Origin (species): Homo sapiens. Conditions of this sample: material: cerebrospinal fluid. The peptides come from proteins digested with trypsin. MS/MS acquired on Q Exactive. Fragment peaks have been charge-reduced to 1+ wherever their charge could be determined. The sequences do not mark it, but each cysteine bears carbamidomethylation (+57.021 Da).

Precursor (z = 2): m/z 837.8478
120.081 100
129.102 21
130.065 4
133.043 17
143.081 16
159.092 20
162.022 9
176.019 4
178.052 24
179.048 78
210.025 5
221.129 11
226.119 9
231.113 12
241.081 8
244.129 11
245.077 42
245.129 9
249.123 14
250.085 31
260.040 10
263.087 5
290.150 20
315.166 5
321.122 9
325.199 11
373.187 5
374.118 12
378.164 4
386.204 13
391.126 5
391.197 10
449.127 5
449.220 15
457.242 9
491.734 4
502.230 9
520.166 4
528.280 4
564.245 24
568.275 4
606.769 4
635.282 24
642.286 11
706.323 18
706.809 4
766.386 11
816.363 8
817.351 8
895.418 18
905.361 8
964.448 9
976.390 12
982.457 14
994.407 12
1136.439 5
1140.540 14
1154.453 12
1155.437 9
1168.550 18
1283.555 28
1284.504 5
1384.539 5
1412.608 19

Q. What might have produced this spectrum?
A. APRPQSEESWDEED (0.99)

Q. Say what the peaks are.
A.
263.087	y2
325.199	b3
766.386	b7
895.418	b8
982.457	b9
491.734	b9^2+
1168.550	b10
1283.555	b11
642.286	b11^2+
1412.608	b12
706.809	b12^2+
245.077	y2-18
374.118	y3-18
964.448	b9-18
1140.540	a10
159.092	imm W

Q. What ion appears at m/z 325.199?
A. For m/z 325.199, the assignment is b3: the first 3 residues (APR), charge 1+.

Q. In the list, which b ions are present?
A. b3, b7, b8, b9, b10, b11 and b12.

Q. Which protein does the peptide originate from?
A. Secretogranin-1 (CHGB, P05060), residues 372 to 385.

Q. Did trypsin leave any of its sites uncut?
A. No missed cleavages.